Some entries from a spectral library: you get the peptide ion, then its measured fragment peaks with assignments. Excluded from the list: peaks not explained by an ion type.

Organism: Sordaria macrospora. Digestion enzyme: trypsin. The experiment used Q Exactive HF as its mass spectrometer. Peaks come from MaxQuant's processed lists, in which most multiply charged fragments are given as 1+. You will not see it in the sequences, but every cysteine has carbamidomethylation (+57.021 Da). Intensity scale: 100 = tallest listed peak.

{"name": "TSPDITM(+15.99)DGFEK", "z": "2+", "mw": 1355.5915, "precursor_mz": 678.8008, "ms2": [
  {"x": 326.171, "y": 2, "label": "internal PDI"},
  {"x": 480.246, "y": 1, "label": "y4"},
  {"x": 595.273, "y": 1, "label": "y5"},
  {"x": 669.798, "y": 1, "label": "prec-18(2+)"},
  {"x": 689.280, "y": 1, "label": "internal PDITM(+15.99)D"},
  {"x": 742.313, "y": 1, "label": "y6"},
  {"x": 843.354, "y": 9, "label": "y7"},
  {"x": 956.440, "y": 5, "label": "y8"},
  {"x": 1071.466, "y": 4, "label": "y9"},
  {"x": 1104.519, "y": 5, "label": "y10-64"},
  {"x": 1150.504, "y": 3, "label": "y10-18"},
  {"x": 1168.519, "y": 100, "label": "y10"},
  {"x": 1255.552, "y": 4, "label": "y11"}
]}
How sure: very high

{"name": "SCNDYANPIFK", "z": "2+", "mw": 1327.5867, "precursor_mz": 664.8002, "ms2": [
  {"x": 120.081, "y": 20, "label": "imm(F)"},
  {"x": 129.102, "y": 22, "label": "y1-18"},
  {"x": 130.087, "y": 15, "label": "y1-17"},
  {"x": 133.044, "y": 4, "label": "imm(C(cam))"},
  {"x": 136.076, "y": 26, "label": "imm(Y)"},
  {"x": 147.113, "y": 19, "label": "y1"},
  {"x": 220.076, "y": 26, "label": "a2"},
  {"x": 248.070, "y": 58, "label": "b2"},
  {"x": 276.169, "y": 5, "label": "y2-18"},
  {"x": 283.140, "y": 5, "label": "internal ANP"},
  {"x": 294.181, "y": 46, "label": "y2"},
  {"x": 325.188, "y": 6, "label": "internal NPI"},
  {"x": 349.150, "y": 5, "label": "internal YAN"},
  {"x": 358.210, "y": 5, "label": "internal PIF"},
  {"x": 390.107, "y": 10, "label": "internal CND"},
  {"x": 393.140, "y": 6, "label": "internal NDY"},
  {"x": 396.226, "y": 4, "label": "internal ANPI"},
  {"x": 464.177, "y": 6, "label": "internal NDYA"},
  {"x": 477.142, "y": 15, "label": "b4"},
  {"x": 504.319, "y": 100, "label": "y4"},
  {"x": 618.362, "y": 28, "label": "y5"},
  {"x": 689.402, "y": 42, "label": "y6"},
  {"x": 852.466, "y": 37, "label": "y7"},
  {"x": 967.482, "y": 25, "label": "y8"},
  {"x": 1064.510, "y": 14, "label": "y9-17"},
  {"x": 1081.531, "y": 58, "label": "y9"}
]}
How sure: very high